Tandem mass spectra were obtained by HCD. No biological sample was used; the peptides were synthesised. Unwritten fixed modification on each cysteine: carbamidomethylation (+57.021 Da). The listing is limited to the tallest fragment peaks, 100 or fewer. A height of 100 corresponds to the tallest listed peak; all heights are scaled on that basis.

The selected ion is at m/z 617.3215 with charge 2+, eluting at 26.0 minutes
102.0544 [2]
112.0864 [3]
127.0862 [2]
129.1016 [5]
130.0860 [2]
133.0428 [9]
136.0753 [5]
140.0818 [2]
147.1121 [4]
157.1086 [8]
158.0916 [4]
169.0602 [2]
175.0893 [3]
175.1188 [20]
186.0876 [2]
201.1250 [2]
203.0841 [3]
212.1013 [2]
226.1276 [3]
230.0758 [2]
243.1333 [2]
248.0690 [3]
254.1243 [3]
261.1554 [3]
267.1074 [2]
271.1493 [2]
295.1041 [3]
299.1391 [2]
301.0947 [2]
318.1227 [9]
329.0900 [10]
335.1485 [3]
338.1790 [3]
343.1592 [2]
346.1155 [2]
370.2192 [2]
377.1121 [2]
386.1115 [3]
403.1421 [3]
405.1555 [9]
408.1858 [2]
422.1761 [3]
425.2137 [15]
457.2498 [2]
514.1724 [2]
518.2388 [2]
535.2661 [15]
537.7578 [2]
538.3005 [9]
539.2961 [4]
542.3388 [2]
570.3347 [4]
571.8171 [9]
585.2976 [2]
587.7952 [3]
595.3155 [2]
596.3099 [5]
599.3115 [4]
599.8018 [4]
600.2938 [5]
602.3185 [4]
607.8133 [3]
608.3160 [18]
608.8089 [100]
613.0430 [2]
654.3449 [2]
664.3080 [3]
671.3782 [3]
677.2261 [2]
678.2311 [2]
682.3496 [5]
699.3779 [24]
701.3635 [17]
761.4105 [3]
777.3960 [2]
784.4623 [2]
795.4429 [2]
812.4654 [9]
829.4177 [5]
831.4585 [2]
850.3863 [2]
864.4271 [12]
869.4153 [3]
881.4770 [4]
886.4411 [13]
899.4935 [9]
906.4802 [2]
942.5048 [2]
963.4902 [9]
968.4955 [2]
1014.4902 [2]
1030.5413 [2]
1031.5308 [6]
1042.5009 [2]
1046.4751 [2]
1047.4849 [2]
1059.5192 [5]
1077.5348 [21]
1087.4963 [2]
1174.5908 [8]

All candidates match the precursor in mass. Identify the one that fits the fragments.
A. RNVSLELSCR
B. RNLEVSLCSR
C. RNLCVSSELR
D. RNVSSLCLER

It's A: RNVSLELSCR. How many b and y ions does each candidate match? 17 for A, 9 for B, 5 for C and 9 for D.

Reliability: very strong
Fragment matches: 175.1188 -> y1, 335.1485 -> y2, 422.1761 -> y3, 535.2661 -> y4, 664.3080 -> y5, 777.3960 -> y6, 864.4271 -> y7, 963.4902 -> y8, 1077.5348 -> y9, 271.1493 -> b2, 370.2192 -> b3, 457.2498 -> b4, 570.3347 -> b5, 699.3779 -> b6, 812.4654 -> b7, 899.4935 -> b8, 1059.5192 -> b9, 157.1086 -> y1-H2O, 158.0916 -> y1-NH3, 318.1227 -> y2-NH3, 405.1555 -> y3-NH3, 518.2388 -> y4-NH3, 254.1243 -> b2-NH3, 682.3496 -> b6-NH3, 795.4429 -> b7-NH3, 881.4770 -> b8-H2O, 1042.5009 -> b9-NH3, 542.3388 -> a5, 671.3782 -> a6, 784.4623 -> a7, 1031.5308 -> a9, 608.3160 -> p-H2O++, 608.8089 -> p-NH3++, 201.1250 -> internal SL, 243.1333 -> internal LE, 248.0690 -> internal SC, 102.0544 -> imm. E, 112.0864 -> imm. R-NH3, 133.0428 -> imm. C(cam)